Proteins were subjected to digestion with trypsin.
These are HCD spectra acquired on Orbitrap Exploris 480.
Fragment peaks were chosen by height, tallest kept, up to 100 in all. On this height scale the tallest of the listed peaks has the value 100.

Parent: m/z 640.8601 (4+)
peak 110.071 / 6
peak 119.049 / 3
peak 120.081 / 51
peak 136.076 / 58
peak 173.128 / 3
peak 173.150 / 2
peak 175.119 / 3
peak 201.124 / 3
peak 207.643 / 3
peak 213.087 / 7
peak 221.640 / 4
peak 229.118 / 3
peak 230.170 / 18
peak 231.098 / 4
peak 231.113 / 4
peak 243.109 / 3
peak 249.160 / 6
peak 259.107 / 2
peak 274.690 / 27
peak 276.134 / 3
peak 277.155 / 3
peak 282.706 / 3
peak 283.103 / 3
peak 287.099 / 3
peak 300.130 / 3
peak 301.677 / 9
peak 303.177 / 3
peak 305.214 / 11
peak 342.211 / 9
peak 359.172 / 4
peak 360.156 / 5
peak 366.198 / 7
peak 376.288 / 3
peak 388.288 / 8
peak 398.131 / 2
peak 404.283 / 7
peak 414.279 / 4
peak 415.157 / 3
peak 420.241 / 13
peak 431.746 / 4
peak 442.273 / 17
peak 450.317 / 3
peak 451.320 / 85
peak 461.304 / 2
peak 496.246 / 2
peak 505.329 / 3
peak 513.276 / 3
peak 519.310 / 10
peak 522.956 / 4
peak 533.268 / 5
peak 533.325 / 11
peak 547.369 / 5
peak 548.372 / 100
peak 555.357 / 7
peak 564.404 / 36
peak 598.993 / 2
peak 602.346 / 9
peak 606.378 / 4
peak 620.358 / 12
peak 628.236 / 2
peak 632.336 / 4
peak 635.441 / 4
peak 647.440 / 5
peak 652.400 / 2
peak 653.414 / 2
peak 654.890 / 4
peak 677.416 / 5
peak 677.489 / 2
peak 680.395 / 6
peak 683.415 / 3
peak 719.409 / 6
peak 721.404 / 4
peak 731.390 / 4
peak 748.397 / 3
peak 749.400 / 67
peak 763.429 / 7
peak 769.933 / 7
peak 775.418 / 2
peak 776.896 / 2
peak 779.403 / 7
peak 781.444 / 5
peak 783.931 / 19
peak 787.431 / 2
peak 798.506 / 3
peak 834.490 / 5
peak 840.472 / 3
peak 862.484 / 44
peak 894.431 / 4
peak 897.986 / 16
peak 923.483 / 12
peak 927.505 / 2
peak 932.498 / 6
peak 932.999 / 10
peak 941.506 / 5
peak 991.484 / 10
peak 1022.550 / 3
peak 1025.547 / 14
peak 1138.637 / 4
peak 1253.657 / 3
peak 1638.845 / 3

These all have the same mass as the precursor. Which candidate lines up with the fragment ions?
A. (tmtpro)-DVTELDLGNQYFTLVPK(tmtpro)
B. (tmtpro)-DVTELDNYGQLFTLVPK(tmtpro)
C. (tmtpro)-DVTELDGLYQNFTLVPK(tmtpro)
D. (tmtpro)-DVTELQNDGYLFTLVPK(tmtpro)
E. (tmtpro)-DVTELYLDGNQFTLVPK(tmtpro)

E, sequence (tmtpro)-DVTELYLDGNQFTLVPK(tmtpro).

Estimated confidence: 99%
What each peak is:
mz,ion
120.081,F immonium
136.076,Y immonium
173.128,internal-VT-28
201.124,internal-VT
213.087,internal-TE-18
229.118,internal-LD
231.098,internal-TE
243.109,internal-NQ
249.160,internal-LY-28
274.690,y2^2
276.134,internal-QF
277.155,internal-LY
287.099,internal-DGN
300.130,internal-GNQ
305.214,cleaved tag
415.157,internal-DGNQ
420.241,b1
451.320,y1
519.310,b2
548.372,y2
602.346,b3-18
620.358,b3
647.440,y3
721.404,a4
731.390,b4-18
749.400,b4
834.490,a5
862.484,b5
1025.547,b6
1138.637,b7
1253.657,b8
Looks chimeric with: (tmtpro)-TVTAMDVVYALK(tmtpro) (3+), giving b2 505.329, y2 564.404, b3 606.378, y3 635.441, b4 677.416, y4 798.506, b6 923.483, b7 1022.550